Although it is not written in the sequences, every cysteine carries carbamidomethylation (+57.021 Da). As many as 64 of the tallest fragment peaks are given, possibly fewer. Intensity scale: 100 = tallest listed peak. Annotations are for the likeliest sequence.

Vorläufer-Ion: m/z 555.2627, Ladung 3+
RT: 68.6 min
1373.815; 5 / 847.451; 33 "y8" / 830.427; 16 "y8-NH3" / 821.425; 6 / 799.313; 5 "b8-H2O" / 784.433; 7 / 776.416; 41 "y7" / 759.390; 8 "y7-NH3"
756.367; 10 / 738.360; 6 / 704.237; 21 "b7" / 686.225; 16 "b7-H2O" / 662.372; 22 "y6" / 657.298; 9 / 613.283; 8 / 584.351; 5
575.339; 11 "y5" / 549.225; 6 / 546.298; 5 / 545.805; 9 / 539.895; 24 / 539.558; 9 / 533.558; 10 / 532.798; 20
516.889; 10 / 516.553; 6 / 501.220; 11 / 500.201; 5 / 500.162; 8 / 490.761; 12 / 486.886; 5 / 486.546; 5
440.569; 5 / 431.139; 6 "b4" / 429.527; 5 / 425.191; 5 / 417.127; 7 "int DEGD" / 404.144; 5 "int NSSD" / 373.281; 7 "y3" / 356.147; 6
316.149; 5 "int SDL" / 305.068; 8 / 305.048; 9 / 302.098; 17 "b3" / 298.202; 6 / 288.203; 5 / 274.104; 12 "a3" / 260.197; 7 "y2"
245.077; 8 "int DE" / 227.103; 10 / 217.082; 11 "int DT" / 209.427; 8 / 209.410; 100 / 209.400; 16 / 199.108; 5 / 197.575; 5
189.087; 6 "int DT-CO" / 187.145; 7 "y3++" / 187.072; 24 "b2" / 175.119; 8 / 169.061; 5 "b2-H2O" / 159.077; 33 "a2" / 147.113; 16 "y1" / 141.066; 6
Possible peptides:
1) DADEGDTLANSSDLLK (confidence 99%)
Elemental formula: C67H110N18O31
Mass error: +4.7 ppm
Matched intensity: 46%
Bond coverage: 11 of 15
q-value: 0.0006
Taxon: Mus musculus
Order not fixed by the main ion series: D1-A2, G5-T7, S12-D13

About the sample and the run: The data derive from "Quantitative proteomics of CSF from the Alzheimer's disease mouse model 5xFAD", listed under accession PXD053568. The sample is from Mus musculus. Protein digestion was performed with trypsin. Instrument: Q Exactive HF, HCD.